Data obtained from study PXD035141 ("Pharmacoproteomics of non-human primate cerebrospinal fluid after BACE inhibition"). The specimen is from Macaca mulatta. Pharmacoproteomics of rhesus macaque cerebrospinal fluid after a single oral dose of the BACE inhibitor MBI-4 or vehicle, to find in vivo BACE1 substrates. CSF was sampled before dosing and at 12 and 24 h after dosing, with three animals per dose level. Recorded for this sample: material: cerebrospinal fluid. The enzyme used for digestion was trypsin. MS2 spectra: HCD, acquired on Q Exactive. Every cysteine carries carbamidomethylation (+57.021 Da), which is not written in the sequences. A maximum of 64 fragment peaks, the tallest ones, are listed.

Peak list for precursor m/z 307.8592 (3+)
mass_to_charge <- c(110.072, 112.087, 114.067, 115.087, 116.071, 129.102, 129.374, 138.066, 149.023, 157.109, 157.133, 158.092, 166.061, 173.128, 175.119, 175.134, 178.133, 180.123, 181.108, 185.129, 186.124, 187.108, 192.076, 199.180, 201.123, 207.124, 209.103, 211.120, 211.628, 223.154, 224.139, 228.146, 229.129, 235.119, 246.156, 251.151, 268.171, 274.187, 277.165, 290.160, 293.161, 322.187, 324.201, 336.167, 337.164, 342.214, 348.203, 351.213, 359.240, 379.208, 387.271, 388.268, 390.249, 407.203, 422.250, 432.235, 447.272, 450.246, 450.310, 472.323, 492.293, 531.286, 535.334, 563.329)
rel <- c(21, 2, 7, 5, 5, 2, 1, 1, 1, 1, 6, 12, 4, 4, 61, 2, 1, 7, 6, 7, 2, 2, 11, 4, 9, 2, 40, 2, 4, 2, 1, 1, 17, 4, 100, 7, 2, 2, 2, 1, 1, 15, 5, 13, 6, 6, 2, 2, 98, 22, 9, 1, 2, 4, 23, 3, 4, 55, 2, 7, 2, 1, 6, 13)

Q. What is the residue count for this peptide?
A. Peptide length = 9 residues.

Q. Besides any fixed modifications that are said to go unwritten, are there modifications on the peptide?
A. No, none to report.

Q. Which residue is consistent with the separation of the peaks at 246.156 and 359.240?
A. A residue mass of 113.084, that of leucine or isoleucine (L/I), matches the observed gap of 113.084.

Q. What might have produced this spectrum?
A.
1. AHLGALLAR | 0.99

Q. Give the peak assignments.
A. 110.072 immonium H, 112.087 immonium R-NH3, 157.109 y(1)-H2O+, 157.133 int. AL-CO, 158.092 y(1)-NH3+, 175.119 y(1)+, 180.123 y(3)++, 181.108 a(2)+, 185.129 int. AL, 209.103 b(2)+, 223.154 int. HL-CO, 228.146 y(2)-H2O+, 229.129 y(2)-NH3+, 246.156 y(2)+, 251.151 int. HL, 322.187 b(3)+, 342.214 y(3)-NH3+, 351.213 a(4)+, 359.240 y(3)+, 379.208 b(4)+, 422.250 a(5)+, 432.235 b(5)-H2O+, 450.246 b(5)+, 472.323 y(4)+, 535.334 a(6)+, 563.329 b(6)+